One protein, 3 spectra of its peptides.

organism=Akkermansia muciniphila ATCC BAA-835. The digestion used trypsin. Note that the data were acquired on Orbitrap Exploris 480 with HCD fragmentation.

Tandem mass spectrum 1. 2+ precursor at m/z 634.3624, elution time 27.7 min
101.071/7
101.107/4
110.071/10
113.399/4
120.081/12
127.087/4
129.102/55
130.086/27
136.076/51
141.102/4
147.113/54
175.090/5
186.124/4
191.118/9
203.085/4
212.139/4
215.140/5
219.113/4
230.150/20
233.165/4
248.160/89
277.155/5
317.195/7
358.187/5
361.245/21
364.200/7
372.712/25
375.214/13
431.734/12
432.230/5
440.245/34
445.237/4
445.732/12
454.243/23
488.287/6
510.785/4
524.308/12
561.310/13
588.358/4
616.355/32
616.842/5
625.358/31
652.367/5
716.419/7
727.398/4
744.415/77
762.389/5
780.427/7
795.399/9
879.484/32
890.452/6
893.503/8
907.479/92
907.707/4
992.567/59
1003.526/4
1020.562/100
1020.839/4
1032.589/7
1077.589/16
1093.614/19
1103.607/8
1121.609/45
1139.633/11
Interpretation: AFRLQQYLTK
Confidence: 0.99
Peak annotations:
immonium Q 101.07
immonium K 101.11
immonium F 120.08
y(1)-H2O 129.10
y(1)-NH3 130.09
immonium Y 136.08
y(1) 147.11
a(2) 191.12
internal-LT 215.14
b(2) 219.11
y(2)-H2O 230.15
y(2) 248.16
internal-YL 277.16
b(3)-NH3 358.19
y(3) 361.25
b(6)-NH3 2+ 364.20
b(6) 2+ 372.71
b(3) 375.21
b(7)-H2O 2+ 445.24
b(7)-NH3 2+ 445.73
b(7) 2+ 454.24
b(8) 2+ 510.79
y(4) 524.31
b(9) 2+ 561.31
a(5) 588.36
b(5) 616.36
precursor-H2O 2+ 625.36
y(5) 652.37
a(6) 716.42
b(6) 744.42
y(6) 780.43
a(7) 879.48
b(7)-NH3 890.45
y(7) 893.50
b(7) 907.48
a(8) 992.57
b(8) 1020.56
y(8)-NH3 1032.59
a(9) 1093.61
b(9)-H2O 1103.61
b(9) 1121.61

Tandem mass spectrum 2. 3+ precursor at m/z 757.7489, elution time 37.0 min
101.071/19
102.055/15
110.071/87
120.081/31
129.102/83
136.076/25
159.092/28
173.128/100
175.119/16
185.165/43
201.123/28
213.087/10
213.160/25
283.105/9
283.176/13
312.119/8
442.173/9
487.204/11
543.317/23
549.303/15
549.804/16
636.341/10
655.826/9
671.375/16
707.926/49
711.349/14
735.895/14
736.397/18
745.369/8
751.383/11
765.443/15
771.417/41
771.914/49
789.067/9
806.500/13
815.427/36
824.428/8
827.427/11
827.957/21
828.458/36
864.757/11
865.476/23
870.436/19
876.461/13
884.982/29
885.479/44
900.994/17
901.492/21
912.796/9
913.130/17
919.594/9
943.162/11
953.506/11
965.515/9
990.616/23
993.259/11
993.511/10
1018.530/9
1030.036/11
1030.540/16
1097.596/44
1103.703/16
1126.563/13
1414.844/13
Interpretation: LVEEAAEDPDVIAIKQVLYR
Confidence: 0.99
Peak annotations:
immonium Q 101.07
immonium E 102.06
immonium Y 136.08
y(1) 175.12
a(2) 185.17
b(2) 213.16
y(12) 2+ 707.93
y(13) 2+ 765.44
y(6) 806.50
y(15) 2+ 865.48
y(16) 2+ 900.99
y(16) 2+ isotope 901.49
y(17) 2+ 965.52
y(8) 990.62
y(18) 2+ 1030.04
y(18) 2+ isotope 1030.54
y(9) 1103.70
y(12) 1414.84

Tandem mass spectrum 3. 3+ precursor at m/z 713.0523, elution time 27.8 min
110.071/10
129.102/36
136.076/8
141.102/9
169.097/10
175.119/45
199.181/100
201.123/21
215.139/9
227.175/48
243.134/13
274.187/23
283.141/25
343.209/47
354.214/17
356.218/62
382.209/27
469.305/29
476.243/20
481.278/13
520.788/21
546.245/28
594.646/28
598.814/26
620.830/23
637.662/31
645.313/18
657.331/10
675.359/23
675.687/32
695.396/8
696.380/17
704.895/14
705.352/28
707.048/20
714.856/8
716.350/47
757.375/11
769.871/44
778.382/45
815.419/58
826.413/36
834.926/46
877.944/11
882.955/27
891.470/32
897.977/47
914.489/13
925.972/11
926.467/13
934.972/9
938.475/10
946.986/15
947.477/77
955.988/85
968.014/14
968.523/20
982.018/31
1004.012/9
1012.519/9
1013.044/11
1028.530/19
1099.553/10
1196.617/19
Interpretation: LIELIEGEAERARQGEPAR
Confidence: 0.99
Peak annotations:
internal-PA-CO 141.10
internal-PA 169.10
y(1) 175.12
a(2) 199.18
internal-IE-CO 215.14
b(2) 227.18
internal-IE 243.13
y(3) 343.21
b(3) 356.22
b(4) 469.31
y(9) 2+ 520.79
y(16) 3+ 594.65
y(11) 2+ 620.83
y(17) 3+ 637.66
y(6) 657.33
y(18) 3+ 675.36
y(13)-NH3 2+ 705.35
precursor-H2O 3+ 707.05
y(14)-NH3 2+ 769.87
y(14) 2+ 778.38
y(15)-NH3 2+ 826.41
y(15) 2+ 834.93
y(16)-NH3 2+ 882.96
y(16) 2+ 891.47
b(16) 2+ 897.98
y(17)-H2O 2+ 946.99
y(17)-NH3 2+ 947.48
y(17) 2+ 955.99
b(9) 968.52
b(18) 2+ 982.02
y(18)-NH3 2+ 1004.01
y(18) 2+ 1012.52

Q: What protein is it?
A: Polyphosphate kinase (ppk, B2UQN5).

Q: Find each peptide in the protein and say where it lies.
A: LVEEAAEDPDVIAIKQVLYR (348-367), LIELIEGEAERARQGEPAR (506-524), AFRLQQYLTK (663-672).

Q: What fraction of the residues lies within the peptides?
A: The peptides cover 49 of the 695 residues, i.e. 7%.